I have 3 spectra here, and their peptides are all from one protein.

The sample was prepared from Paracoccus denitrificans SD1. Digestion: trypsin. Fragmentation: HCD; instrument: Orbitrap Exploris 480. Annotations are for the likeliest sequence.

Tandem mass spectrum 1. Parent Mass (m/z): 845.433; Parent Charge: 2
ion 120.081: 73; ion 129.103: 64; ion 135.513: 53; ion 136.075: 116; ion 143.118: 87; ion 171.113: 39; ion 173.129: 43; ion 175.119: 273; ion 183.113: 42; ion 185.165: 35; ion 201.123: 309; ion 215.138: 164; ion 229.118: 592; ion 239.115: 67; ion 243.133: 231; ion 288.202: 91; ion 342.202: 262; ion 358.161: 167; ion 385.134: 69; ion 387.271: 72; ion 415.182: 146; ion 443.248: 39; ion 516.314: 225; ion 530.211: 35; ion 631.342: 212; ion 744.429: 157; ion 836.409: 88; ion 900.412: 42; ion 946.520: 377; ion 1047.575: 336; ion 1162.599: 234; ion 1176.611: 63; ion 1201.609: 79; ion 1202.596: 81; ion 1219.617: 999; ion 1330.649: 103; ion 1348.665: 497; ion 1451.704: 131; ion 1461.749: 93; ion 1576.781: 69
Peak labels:
y1 175.119
a2 201.123
internal TL 215.138
b2 229.118
internal IE 243.133
y2 288.202
b3 342.202
internal DIE 358.161
y3 387.271
internal DIEG 415.182
y4 516.314
y5 631.342
y6 744.429
y8 946.520
y9 1047.575
y10 1162.599
y11-H2O 1201.609
y11-NH3 1202.596
y11 1219.617
y12-H2O 1330.649
y12 1348.665
y13 1461.749
y14 1576.781
Peptide: IDIEGN(deam)TTTLDEVIR 0.99

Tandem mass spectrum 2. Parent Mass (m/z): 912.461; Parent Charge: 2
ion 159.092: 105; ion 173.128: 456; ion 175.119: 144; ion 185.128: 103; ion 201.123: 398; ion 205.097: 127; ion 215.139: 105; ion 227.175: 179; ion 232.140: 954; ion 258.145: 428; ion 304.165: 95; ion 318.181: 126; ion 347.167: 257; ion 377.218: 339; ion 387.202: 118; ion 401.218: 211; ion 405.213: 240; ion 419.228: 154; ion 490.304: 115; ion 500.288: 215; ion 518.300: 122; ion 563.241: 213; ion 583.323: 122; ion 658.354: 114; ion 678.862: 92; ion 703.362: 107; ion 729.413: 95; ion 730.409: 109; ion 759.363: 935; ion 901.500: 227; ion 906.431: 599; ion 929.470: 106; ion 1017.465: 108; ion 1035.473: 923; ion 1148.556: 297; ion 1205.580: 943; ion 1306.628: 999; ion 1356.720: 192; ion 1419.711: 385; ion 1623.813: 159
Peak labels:
a2 173.128
y1 175.119
b2 201.123
internal GF 205.097
internal LT 215.139
y2 232.140
b3 258.145
internal VGF 304.165
internal GFL 318.181
y3 347.167
a4 377.218
b4-H2O 387.202
b4 405.213
internal GFLT 419.228
a5 490.304
b5-H2O 500.288
b5 518.300
y5 563.241
b7-H2O 658.354
y7 759.363
y8 906.431
y9-H2O 1017.465
y9 1035.473
y10 1148.556
y11 1205.580
y12 1306.628
y13 1419.711
y15 1623.813
Peptide: TVGFLTGIEFPVSEN(deam)GR 0.99

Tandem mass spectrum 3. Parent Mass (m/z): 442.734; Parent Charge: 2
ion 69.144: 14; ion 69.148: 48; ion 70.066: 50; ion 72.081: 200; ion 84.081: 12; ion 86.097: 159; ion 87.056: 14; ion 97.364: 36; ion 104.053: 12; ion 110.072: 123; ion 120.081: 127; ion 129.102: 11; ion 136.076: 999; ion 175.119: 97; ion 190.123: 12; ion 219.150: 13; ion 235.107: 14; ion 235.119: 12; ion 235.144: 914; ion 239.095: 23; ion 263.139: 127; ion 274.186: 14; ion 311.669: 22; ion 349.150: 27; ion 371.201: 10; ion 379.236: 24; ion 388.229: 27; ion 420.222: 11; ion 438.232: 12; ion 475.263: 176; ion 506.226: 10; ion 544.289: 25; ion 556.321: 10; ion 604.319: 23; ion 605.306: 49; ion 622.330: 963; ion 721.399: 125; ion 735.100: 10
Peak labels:
V immonium 72.081
N immonium 87.056
F immonium 120.081
Y immonium 136.076
y1 175.119
internal FS 235.107
a2 235.144
b2 263.139
y2 274.186
y5^2 311.669
internal FSN 349.150
y3-NH3 371.201
y3 388.229
y4 475.263
y5-H2O 604.319
y5-NH3 605.306
y5 622.330
y6 721.399
Peptide: YVFSNVR 0.99

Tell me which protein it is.
Outer membrane protein assembly factor BamA (bamA, A1B971).

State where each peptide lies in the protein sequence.
YVFSNVR (33-39), IDIEGNTTTLDEVIR (359-373), TVGFLTGIEFPVSENGR (511-527).

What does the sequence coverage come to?
Coverage by residue: 39 of 782 (5%).